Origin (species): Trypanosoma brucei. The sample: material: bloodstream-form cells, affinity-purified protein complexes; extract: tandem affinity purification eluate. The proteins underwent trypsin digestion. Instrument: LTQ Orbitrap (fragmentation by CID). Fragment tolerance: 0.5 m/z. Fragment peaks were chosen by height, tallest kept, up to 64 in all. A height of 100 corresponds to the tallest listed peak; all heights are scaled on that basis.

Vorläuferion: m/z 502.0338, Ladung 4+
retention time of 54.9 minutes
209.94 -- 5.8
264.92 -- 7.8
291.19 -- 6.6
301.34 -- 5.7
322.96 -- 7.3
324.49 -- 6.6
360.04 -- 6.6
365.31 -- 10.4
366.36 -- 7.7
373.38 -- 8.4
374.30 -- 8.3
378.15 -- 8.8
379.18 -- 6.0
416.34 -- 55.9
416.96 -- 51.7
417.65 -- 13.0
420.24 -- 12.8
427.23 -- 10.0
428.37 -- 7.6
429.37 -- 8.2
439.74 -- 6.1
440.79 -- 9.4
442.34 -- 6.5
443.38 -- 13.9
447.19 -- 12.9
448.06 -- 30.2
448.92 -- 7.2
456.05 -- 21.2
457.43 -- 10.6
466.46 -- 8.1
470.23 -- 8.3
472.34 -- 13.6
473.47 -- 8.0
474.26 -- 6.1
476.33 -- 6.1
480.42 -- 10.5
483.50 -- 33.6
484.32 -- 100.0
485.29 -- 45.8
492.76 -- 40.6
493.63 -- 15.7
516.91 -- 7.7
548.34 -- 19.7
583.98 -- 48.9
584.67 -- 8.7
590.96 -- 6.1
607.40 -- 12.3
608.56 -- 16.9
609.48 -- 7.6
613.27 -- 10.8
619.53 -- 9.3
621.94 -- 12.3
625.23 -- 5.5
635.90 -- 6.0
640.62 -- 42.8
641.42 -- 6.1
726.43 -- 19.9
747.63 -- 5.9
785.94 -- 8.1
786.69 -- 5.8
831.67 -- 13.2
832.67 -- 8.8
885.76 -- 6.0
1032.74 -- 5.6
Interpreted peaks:
456.05 → b_9^2 or y_4
484.32 → b_5
548.34 → y_9^2
583.98 → y_10^2
613.27 → b_6
619.53 → y_5
621.94 → y_16^3
640.62 → y_11^2
726.43 → b_7
Proposed sequence: AAVLEELIALHPEYAPLR - very high, 99%
Formula: C93H149N23O26
Monoisotopic mass: 2004.1044 Da
Intensity explained: 30%
Backbone bonds with an ion: 7 of 17
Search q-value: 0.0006
Source protein: Uncharacterized protein (Tb11.01.2460, Q383L0)
Residues: 243-260
Species: Trypanosoma brucei
Neutral mass: 2004.106 Da